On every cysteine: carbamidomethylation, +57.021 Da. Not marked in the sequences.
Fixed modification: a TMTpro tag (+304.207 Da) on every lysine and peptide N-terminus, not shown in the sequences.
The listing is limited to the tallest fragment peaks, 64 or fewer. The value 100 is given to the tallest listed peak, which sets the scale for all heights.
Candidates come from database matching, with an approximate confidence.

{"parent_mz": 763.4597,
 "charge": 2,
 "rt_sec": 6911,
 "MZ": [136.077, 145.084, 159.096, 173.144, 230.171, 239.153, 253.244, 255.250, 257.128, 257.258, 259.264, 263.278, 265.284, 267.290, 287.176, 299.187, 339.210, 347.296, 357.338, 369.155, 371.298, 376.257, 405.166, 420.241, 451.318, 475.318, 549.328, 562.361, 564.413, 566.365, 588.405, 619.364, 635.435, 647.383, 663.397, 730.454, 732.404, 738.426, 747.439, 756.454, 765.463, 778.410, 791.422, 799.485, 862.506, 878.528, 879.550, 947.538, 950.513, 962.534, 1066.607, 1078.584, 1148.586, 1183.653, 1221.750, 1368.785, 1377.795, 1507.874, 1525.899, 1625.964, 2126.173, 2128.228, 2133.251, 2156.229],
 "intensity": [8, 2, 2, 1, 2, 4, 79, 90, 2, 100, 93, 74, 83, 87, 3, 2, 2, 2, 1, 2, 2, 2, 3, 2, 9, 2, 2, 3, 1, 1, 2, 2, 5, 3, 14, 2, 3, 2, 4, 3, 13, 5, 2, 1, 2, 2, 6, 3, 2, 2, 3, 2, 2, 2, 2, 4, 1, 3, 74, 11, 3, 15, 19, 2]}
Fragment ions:
ion	m/z
b(1)	420.24
y(1)	451.32
y(2)	564.41
a(3)	619.36
y(3)	635.44
b(4)	778.41
y(5)	879.55
b(6)	962.53
Candidate: DQVMLALK (confidence 90%)
Calculated monoisotopic mass: 1524.9195 Da
Matched intensity: 4%
Cleavages seen: 6 of 7
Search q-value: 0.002
Measured neutral mass: 1524.905 Da
Residues whose order the peaks leave open: Q2-V3
Probably co-isolated: AVITEEFKVPDK (3+), giving b(2) 475.32, b(3) 588.41, y(3) 663.40, b(6) 947.54, b(9) 1625.96

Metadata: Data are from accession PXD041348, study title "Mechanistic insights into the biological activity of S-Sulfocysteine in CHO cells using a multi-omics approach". The origin of the sample is Cricetulus griseus. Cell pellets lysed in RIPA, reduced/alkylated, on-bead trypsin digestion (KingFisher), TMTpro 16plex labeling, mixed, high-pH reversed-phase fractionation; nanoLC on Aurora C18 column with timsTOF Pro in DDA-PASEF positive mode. Digestion of the proteins employed trypsin. Spectrometer: timsTOF Pro.